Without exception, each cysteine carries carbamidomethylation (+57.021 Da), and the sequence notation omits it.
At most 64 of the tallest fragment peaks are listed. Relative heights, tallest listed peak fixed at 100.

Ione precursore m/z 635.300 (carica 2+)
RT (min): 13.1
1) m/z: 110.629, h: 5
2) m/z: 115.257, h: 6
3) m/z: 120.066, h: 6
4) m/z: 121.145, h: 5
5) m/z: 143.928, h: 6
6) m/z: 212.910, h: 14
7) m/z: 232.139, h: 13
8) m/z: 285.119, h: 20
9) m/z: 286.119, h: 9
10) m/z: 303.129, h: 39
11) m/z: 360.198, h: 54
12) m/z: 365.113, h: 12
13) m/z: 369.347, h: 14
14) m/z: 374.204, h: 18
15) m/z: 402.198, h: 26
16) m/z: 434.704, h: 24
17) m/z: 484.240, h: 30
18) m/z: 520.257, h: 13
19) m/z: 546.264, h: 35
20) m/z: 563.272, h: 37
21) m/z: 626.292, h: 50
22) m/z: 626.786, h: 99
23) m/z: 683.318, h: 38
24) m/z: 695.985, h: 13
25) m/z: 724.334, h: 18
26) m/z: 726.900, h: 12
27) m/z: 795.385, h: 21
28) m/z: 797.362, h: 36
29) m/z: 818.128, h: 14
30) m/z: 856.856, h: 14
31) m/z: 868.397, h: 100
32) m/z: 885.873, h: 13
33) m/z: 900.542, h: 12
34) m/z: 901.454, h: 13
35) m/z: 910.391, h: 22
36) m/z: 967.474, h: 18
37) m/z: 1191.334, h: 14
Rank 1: SGSAVANHADQGR (confidence 99%)
PTMs: none; Formula: C49H80N20O20; Theoretical neutral mass: 1268.5858 Da; Explained intensity: 78%; Precursor neutral mass: 1268.585 Da
Ion assignments:
- 232.14: y2
- 285.12: b4-H2O
- 303.13: b4
- 360.20: y3
- 374.20: a5
- 402.20: b5
- 434.70: y8++
- 484.24: y9++
- 546.26: y5
- 563.27: y11++
- 626.29: parent-H2O++
- 626.79: parent-NH3++
- 683.32: y6
- 724.33: b8
- 795.39: b9
- 797.36: y7
- 868.40: y8
- 910.39: b10
- 967.47: y9

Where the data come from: Recorded for this sample: run type: standard. Fragmentation by HCD. Sample: chemically synthesised peptides.